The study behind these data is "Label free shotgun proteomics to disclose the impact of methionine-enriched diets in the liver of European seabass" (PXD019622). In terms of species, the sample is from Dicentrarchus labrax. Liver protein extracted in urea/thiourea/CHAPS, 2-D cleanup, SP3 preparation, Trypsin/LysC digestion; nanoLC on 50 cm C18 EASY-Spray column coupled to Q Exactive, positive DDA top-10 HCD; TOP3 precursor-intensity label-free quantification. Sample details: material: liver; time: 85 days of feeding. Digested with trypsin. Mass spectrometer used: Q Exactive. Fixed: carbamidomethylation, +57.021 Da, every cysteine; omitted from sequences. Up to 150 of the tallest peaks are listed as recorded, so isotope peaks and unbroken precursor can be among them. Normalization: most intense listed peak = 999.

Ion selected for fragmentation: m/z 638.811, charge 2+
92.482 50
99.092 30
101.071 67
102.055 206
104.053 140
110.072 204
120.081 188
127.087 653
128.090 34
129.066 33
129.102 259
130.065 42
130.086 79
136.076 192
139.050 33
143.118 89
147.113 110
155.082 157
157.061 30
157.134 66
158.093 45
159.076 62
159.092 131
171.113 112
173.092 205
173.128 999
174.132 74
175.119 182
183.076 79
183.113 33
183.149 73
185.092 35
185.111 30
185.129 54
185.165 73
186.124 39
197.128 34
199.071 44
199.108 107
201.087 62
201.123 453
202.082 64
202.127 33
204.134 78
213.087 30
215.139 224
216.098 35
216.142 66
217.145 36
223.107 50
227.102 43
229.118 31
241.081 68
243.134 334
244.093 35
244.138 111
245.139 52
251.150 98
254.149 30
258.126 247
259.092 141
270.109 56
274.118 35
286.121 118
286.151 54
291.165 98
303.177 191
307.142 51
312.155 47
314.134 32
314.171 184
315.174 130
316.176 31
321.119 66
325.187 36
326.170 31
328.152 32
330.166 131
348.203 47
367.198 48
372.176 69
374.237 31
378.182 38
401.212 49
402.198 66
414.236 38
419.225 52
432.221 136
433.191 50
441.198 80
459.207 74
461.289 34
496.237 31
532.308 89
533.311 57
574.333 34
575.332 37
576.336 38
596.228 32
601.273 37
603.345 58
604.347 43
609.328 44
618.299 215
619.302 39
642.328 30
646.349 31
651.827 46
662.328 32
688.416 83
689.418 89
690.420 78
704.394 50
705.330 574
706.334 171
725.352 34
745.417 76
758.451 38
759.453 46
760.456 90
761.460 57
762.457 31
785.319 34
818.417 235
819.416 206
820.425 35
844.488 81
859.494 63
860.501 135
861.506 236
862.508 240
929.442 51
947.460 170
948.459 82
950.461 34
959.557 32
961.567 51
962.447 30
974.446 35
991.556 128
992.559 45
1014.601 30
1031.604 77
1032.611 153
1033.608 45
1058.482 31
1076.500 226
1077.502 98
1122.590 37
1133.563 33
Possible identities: {"SLEELSWEQR": "99%"}
Calculated monoisotopic mass: 1275.6095 Da; Share of listed intensity explained: 36%; Precursor neutral mass: 1275.607 Da; Residues the ladder does not order: S1-L2
Peak labels:
173.128  a2
705.330  y5
201.123  b2
818.417  y6
1076.500  y8
618.299  y4
102.055  E immonium
819.416  y6 M+1
303.177  y2
175.119  y1
706.334  y5 M+1
947.460  y7
432.221  y3
159.092  W immonium
330.166  b3
1077.502  y8 M+1
948.459  y7 M+1
441.198  b4-H2O
459.207  b4
174.132  a2 M+1
372.176  internal LEE
101.071  Q immonium
286.151  y2-NH3
929.442  y7-H2O
312.155  b3-H2O
158.093  y1-NH3
619.302  y4 M+1
601.273  y4-NH3
820.425  y6 M+2
974.446  b8
202.127  b2 M+1
183.113  b2-H2O
1058.482  y8-H2O
Probable co-eluting peptide: TPESAALIGLYHGQVACK, charge 3, m/z 639.00; its peaks: y1 147.113, b2 199.108, y2 307.142, b3 328.152, y3 378.182, y6 662.328, y8 962.447